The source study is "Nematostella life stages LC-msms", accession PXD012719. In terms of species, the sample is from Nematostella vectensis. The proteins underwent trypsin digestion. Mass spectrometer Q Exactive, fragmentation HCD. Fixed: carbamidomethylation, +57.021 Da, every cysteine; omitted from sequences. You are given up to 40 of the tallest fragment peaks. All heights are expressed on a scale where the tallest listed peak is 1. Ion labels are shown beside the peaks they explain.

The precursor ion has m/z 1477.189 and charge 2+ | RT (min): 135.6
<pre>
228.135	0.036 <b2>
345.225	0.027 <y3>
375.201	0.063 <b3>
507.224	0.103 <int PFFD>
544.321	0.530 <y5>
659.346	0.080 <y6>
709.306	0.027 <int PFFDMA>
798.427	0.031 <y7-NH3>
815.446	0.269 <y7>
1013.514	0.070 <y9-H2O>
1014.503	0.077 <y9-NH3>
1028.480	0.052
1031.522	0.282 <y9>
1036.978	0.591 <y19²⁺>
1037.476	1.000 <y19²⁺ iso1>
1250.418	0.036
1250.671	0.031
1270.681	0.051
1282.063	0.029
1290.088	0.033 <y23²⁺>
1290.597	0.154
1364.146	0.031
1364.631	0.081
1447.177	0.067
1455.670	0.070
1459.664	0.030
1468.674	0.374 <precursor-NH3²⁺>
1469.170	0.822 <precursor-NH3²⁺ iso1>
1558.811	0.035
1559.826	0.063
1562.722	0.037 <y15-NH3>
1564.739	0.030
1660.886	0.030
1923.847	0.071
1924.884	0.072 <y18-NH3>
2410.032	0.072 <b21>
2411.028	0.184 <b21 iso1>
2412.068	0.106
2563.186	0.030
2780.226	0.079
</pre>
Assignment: NLFPFFDMAYQGFATGDTDRDAQAVR
ID confidence: strong, 90%
Mods: none | Molecular formula: C132H189N35O41S | Calculated monoisotopic mass: 2952.3501 Da | Cleavages seen: 8 of 25 | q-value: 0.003 | Measured neutral mass: 2952.363 Da | Residues whose order the peaks leave open: N1-L2, P4-D7, M8-D17, T18-D19, A22-Q23, A24-R26